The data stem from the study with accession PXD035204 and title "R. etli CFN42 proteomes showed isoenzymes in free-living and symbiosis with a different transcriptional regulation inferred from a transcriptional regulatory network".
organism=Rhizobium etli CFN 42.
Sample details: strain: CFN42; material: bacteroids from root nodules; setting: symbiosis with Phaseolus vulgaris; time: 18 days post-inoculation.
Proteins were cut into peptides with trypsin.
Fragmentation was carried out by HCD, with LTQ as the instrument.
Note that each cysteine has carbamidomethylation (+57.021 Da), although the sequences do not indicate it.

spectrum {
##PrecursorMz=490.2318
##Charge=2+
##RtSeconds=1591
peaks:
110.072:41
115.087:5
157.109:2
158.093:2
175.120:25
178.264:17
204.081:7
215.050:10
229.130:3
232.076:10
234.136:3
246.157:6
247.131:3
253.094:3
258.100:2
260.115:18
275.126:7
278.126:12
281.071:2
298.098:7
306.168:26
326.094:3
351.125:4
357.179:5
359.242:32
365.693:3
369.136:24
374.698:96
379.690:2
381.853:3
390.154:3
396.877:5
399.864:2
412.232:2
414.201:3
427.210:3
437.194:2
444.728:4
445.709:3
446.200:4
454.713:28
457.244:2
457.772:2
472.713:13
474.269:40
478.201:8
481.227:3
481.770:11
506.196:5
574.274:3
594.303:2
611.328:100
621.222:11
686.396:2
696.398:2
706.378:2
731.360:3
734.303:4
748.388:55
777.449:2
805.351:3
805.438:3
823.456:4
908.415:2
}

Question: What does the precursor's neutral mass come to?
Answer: Taking the proton mass 1.00728 off the m/z and then multiplying by 2 gives 978.449 Da.

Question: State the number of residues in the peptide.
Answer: 8 residues.

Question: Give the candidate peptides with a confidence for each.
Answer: ACHHDIAR (firm, 99%)

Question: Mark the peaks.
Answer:
Imm-H	110.072
y1-H2O+	157.109
y1-NH3+	158.093
y1+	175.120
a2+	204.081
y2-NH3+	229.130
b2+	232.076
y2+	246.157
HH-CO internal	247.131
HD internal	253.094
HH internal	275.126
CH internal	298.098
y5++	306.168
b3-H2O+	351.125
y3+	359.242
y6-H2O++	365.693
b3+	369.136
y6++	374.698
HHD internal	390.154
y7-H2O++	445.709
y7-NH3++	446.200
y7++	454.713
y4-NH3+	457.244
y4+	474.269
a4+	478.201
p-H2O++	481.227
b4+	506.196
y5-NH3+	594.303
y5+	611.328
b5+	621.222
y6-NH3+	731.360
b6+	734.303
y6+	748.388
b7+	805.351
y7+	908.415

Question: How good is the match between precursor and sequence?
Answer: Error +3.7 ppm vs. calculated m/z 490.2300.

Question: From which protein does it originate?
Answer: Choline kinase protein (RHE_CH00087, Q2KE23), residues 112 to 119.